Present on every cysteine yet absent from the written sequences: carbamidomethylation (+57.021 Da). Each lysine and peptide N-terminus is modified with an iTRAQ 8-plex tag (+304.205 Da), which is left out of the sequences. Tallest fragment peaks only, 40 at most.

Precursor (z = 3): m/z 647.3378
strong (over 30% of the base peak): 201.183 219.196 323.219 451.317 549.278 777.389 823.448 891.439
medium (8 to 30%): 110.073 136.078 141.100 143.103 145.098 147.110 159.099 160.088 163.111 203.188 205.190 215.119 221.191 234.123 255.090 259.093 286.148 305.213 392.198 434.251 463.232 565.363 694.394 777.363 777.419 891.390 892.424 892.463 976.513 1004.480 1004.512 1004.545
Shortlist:
* EDVENLIEENK: 0.99
PTMs: only the fixed ones
Calculated mass: 1939.0360 Da
Mass error: -22.9 ppm
Intensity explained: 41%
Source protein: Thioredoxin domain-containing protein (Ahy_A06g026174, A0A445CJP2)
Residues: 193-203
Species: Arachis hypogaea
Residues the ladder does not order: V3-E4
Fragment ions: intact tag 305.213, b1 434.251, y1 451.317, b2 549.278, y2 565.363, y3 694.394, b4 777.389, y4 823.448, b5 891.439, a6 976.513, b6 1004.512

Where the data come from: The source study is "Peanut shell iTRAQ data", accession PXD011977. Source organism: Arachis hypogaea. The enzyme used for digestion was trypsin. Instrument used: TripleTOF 5600.